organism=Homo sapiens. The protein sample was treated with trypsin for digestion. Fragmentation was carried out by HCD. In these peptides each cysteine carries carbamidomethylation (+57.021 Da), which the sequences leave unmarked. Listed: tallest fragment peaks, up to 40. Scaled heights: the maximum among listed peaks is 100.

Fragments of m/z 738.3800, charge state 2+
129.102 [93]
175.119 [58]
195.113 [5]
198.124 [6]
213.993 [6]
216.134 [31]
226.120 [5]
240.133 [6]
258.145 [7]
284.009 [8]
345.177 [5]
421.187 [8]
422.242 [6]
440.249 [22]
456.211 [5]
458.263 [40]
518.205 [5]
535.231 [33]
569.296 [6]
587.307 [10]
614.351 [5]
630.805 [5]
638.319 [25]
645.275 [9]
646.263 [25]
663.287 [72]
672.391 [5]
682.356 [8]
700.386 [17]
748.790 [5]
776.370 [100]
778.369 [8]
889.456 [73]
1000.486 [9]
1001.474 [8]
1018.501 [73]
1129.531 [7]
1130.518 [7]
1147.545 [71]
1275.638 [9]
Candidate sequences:
- LSKEELIQNMDR | 99%
Modifications: none; Formula: C61H106N18O22S; Precursor mass error: +0.3 ppm; Matched intensity: 82%; From protein: Nuclear receptor corepressor 2 (NCOR2, Q9Y618); Taxon: Homo sapiens; Measured neutral mass: 1474.745 Da; Stretches of unproven order: L1-S2, M10-D11
Labelled peaks:
175.119  y1
198.124  internal-SK-18
216.134  internal-SK
240.133  internal-KE-18
258.145  internal-KE
345.177  internal-SKE
421.187  y3
440.249  b4-18
458.263  b4
518.205  y4-17
535.231  y4
569.296  b5-18
587.307  b5
638.319  y10^2
645.275  y5-18
646.263  y5-17
663.287  y5
672.391  a6
700.386  b6
776.370  y6
889.456  y7
1000.486  y8-18
1001.474  y8-17
1018.501  y8
1129.531  y9-18
1130.518  y9-17
1147.545  y9
1275.638  y10